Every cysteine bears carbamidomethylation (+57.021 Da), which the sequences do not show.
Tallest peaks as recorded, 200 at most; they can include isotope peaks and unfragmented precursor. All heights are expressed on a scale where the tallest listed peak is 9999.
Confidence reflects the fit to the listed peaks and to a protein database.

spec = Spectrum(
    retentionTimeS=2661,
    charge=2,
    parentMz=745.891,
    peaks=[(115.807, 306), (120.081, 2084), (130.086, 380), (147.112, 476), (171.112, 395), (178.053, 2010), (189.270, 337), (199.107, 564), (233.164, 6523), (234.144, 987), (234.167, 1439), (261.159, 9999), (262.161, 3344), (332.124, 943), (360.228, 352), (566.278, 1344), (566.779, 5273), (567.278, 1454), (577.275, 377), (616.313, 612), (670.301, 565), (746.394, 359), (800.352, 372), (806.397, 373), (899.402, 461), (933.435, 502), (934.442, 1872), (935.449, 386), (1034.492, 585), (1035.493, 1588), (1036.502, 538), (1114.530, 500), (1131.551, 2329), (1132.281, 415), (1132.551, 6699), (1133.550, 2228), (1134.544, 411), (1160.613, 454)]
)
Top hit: LFVPTDQLDEVSK - near certain
PTMs: none
Calculated mass: 1489.7664 Da
Explained intensity: 55%
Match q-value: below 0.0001
Species: Amycolatopsis mediterranei
Labelled peaks: imm(F) (120.081), y1-NH3 (130.086), y1 (147.112), int. PT-CO (171.112), int. PT (199.107), a2 (233.164), y2 (234.144), a2 13C (234.167), b2 (261.159), b2 13C (262.161), b3 (360.228), y10²⁺ (566.278), y5 (577.275), int. PTDQLD (670.301), y8 (933.435), y9 (1034.492), y10-NH3 (1114.530), y10 (1131.551)

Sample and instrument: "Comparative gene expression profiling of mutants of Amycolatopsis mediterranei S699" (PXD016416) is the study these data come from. Sample origin: Amycolatopsis mediterranei S699. Sample conditions: material: cells. Digestion was done with trypsin. The peptides were measured on Q Exactive.